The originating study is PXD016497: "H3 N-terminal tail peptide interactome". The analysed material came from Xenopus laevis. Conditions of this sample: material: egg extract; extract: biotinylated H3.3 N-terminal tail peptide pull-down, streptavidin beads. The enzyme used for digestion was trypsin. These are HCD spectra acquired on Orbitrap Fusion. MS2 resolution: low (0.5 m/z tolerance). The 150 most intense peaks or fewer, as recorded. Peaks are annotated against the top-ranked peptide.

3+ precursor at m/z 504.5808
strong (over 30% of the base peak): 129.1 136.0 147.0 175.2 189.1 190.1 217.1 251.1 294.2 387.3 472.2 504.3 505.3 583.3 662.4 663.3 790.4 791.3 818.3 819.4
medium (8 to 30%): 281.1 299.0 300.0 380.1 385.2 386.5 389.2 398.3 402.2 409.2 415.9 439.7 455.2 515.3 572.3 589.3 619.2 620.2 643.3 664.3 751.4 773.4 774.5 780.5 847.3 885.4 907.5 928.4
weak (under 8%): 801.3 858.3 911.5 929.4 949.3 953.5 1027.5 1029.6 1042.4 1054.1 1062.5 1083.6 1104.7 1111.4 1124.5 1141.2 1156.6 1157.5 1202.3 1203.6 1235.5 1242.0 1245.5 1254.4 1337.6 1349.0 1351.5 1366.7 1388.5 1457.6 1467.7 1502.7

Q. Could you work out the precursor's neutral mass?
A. 1510.721 Da. Working: subtract the proton mass 1.00728 from the m/z, then multiply by 3.

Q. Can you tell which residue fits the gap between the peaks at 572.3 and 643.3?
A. Difference 71.0, in line with alanine (A) (residue mass 71.0).

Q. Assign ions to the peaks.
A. 147.0 is y1 +K; 294.2 is y2 +F; 409.2 is y3 +D; 572.3 is y4 +Y; 643.3 is y5 +A; 858.3 is y7 +NT; 251.1 is b2 +HL; 398.3 is b3 +F; 455.2 is b4 +G; 583.3 is b5 +Q; 129.1 is y1-H2O; 911.5 is y8-H2O; 380.1 is b3-H2O; 136.0 is Imm-Y

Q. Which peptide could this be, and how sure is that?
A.
  HLFGQANTAYDFK - 99%

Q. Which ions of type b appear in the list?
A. b2, b3, b4 and b5.

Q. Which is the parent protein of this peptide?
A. Structural maintenance of chromosomes protein 2 (smc2, P50533), residues 947 to 959 (not unique: other genes encoding it, 2).

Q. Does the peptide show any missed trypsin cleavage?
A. Zero missed sites.